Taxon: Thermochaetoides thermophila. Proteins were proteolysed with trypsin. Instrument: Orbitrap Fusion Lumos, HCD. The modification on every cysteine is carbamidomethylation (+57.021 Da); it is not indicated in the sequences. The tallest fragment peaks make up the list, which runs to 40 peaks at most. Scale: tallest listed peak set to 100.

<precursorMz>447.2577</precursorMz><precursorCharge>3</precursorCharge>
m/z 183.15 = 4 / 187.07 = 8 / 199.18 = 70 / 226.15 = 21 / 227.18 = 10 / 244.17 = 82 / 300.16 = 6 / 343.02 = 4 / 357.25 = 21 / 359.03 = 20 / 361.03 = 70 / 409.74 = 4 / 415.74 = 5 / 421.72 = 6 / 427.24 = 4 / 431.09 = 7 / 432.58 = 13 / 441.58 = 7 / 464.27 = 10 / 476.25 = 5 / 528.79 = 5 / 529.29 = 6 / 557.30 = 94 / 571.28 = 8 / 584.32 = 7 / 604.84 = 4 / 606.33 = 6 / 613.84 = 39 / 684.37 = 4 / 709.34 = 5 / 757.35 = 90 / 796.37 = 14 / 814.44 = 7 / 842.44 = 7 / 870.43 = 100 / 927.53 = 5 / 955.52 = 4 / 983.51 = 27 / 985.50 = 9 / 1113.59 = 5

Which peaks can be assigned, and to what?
[(244.17, "y2+"), (357.25, "y3+"), (529.29, "y5+"), (814.44, "y7+"), (927.53, "y8+"), (464.27, "y8++"), (528.79, "y9++"), (1113.59, "y10+"), (557.30, "y10++"), (613.84, "y11++"), (227.18, "b2+"), (983.51, "b9+"), (226.15, "y2-H2O+"), (604.84, "y11-H2O++"), (199.18, "a2+"), (955.52, "a9+"), (441.58, "prec-NH3+++"), (187.07, "int(GE)"), (300.16, "int(LGE)")]

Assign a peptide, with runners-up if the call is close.
LLGEIERGDLPK
Confidence in the match: 99%

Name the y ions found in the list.
y2, y3, y5, y7, y8, y9, y10 and y11.

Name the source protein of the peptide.
Alternative oxidase (CTHT_0031430, G0S4L5, Chaetomium thermophilum), residues 126 to 137.

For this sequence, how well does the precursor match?
The theoretical value, m/z 447.2575, yields a relative error of +0.4 ppm.